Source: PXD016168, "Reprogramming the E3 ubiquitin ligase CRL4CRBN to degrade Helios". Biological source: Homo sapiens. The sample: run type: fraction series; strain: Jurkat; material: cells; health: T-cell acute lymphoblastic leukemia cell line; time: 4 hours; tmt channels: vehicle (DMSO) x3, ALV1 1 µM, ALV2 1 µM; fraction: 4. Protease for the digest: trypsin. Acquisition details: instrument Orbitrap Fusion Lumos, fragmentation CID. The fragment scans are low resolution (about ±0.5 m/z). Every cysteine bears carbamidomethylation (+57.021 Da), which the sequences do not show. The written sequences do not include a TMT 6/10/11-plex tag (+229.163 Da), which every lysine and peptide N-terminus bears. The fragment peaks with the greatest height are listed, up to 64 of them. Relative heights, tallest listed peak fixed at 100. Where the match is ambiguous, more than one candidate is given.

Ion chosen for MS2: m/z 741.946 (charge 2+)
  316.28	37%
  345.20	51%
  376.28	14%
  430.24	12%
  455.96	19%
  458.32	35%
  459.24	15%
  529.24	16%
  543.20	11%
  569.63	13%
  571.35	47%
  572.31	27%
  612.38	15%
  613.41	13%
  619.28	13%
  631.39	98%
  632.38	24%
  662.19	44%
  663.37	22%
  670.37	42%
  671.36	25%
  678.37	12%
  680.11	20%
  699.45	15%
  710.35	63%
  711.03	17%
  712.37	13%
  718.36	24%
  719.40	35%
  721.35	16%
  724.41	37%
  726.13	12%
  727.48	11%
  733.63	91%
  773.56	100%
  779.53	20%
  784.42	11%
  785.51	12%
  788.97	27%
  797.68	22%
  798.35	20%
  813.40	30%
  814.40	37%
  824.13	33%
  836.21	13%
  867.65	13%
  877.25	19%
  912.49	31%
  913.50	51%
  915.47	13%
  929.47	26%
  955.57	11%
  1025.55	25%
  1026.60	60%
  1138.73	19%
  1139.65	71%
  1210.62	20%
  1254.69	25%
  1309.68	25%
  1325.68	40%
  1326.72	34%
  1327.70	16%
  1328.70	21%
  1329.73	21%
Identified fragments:
458.32: y4
612.38: y6
699.45: y7
813.40: y8
912.49: y9
571.35: b3
670.37: b4
784.42: b5
430.24: a2
345.20: y3 or b1
1025.55: y10 or b8
1138.73: y11 or b9
459.24: y4 iso1
Proposed peptide: DLLVNSGPLAVR
Probability: 0.99
Chemical formula: C63[13C]4H116N17[15N]O19 | Explained intensity: 19% | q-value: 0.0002 | From protein: Kinesin-like protein KIF18A (KIF18A, Q8NI77) | Location: 169-180 | Species: Homo sapiens | Precursor neutral mass: 1481.877 Da | Stretches of unproven order: D1-L3, G7-P8, L9-R12